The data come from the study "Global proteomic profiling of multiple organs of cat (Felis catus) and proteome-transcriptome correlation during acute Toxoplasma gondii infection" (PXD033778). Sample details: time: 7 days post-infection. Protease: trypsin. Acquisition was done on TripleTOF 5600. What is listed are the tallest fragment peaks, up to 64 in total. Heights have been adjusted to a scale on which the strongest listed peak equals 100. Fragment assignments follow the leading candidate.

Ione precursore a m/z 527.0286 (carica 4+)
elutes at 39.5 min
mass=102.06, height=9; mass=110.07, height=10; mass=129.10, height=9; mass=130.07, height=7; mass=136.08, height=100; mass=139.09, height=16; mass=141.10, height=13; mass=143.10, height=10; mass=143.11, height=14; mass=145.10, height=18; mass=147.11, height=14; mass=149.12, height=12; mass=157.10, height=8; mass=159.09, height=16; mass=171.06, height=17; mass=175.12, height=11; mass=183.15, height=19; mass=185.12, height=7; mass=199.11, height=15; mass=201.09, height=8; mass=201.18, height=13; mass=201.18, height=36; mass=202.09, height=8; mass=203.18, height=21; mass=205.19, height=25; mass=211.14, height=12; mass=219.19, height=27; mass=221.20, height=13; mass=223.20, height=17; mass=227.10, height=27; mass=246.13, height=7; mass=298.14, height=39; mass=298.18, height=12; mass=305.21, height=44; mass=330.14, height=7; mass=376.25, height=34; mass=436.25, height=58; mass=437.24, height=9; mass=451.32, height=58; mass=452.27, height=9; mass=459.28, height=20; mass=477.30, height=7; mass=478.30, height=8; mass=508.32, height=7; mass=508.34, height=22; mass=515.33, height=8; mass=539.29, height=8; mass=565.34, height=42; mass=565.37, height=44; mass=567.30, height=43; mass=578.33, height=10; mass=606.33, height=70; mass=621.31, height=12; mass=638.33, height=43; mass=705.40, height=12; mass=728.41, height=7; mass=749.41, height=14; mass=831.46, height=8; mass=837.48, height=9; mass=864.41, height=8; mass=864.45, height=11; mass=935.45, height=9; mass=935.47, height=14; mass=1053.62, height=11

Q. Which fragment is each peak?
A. 102.06: imm(E) | 136.08: imm(Y) | 298.14: APE internal | 305.21: cleaved tag | 436.25: b1 | 451.32: y1 | 508.34: y2 | 539.29: a2 | 565.37: y3 | 567.30: b2 | 638.33: b3 | 728.41: y4 | 864.41: b5 | 935.47: b6

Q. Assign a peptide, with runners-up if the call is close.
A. {"(itraq8)-MMAPEALAEEYGGK(itraq8)": "very likely, 90%"}

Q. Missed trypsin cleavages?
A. No missed sites.

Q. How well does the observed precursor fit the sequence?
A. theoretical_mz=527.0271; error=+2.8 ppm.

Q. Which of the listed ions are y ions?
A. y1, y2, y3 and y4.